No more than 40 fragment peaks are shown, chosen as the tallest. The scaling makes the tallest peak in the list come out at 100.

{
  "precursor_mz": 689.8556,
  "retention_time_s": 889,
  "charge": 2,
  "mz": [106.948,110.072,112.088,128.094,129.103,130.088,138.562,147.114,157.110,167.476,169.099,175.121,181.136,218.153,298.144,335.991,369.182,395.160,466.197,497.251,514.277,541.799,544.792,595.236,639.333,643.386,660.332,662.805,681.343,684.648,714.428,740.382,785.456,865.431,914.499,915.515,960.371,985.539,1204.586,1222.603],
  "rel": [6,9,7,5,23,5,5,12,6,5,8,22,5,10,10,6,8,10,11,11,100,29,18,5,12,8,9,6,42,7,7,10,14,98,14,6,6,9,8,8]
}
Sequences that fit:
1) RKGGDPESMFVR [good, 90%]
Modified residues: none
Elemental formula: C58H95N19O18S
Calculated mass: 1377.6823 Da
Cleavages seen: 4 of 11
From protein: Acetyl-coenzyme A carboxylase carboxyl transferase subunits beta/alpha (C3Y92_14705, A0A4P6HMF1)
Order not fixed by the main ion series: K2-D5, P6-E7, S8-V11
Annotation: imm(R-NH3) 112.09, y1-H2O 157.11, y1 175.12, b5-NH3 497.25, b5 514.28, y5 639.33, precursor-NH3^2 681.34, b7 740.38, y7 865.43, b11 1204.59, y11 1222.60

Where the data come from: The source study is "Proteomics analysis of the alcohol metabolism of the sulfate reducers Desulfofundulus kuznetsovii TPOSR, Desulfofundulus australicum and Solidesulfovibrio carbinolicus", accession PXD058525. Sample details: material: cells; genotype: wild type; treatment: electron donor: ethanol; dose: 20 mM; medium: sulfate basal medium with cobalt and vitamin B12; time: mid-exponential phase. The peptides result from digestion with trypsin. Spectra were recorded on Orbitrap Exploris 480 using HCD fragmentation.